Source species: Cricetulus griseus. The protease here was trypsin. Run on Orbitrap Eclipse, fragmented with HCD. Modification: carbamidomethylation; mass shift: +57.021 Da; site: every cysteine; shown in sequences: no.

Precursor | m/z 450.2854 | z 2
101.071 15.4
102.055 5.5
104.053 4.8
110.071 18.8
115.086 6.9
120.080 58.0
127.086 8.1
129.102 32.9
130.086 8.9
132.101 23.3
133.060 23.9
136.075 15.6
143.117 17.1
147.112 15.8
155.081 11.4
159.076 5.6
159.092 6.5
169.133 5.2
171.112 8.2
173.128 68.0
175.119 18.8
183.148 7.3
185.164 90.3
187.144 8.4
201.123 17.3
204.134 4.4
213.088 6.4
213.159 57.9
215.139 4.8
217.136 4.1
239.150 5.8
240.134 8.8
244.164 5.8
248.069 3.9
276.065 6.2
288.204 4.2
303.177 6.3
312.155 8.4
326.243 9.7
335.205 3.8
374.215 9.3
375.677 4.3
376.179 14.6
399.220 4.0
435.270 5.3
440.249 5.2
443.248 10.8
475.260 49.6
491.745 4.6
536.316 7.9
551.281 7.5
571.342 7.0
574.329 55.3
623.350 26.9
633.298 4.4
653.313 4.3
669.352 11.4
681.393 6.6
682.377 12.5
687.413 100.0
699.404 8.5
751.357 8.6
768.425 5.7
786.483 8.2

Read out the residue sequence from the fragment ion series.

The precursor's neutral mass is 898.556 Da, given m/z 450.2854 and charge 2+.

In the y series, reading runs from the C-terminus and begins at water plus a proton (19.018):
y1 175.119: +156.101 = R
y? 303.177: +128.058 = maybe Q, or A + G; order not shown
y? 374.215: +71.038 = A
y? 475.260: +101.045 = T
y? 574.329: +99.069 = V
y? 687.413: +113.084 = L/I
y? 786.483: +99.070 = V
Whole peptide (MH+) minus the last y ion: 113.08 = L/I

The b series goes from the N-terminus, and its starting value is a proton (1.007):
b2 213.159: +212.152 = maybe L/I + V; order not shown
b3 326.243: +113.084 = L/I

Partial sequence: LVLVTA{128.058}R. I and L are not distinguished.

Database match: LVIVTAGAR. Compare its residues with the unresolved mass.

GA accounts for the 128.058 gap (calc. 128.059).
Total: 898.560 Da calculated, 898.556 Da from the precursor.

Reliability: very strong, 98%
Peak assignments: y1 = 175.12 | y3 = 303.18 | y4 = 374.22 | y5 = 475.26 | y6 = 574.33 | y7 = 687.41 | y8 = 786.48 | b2 = 213.16 | b3 = 326.24 | y7-H2O²⁺ = 335.21 | a2 = 185.16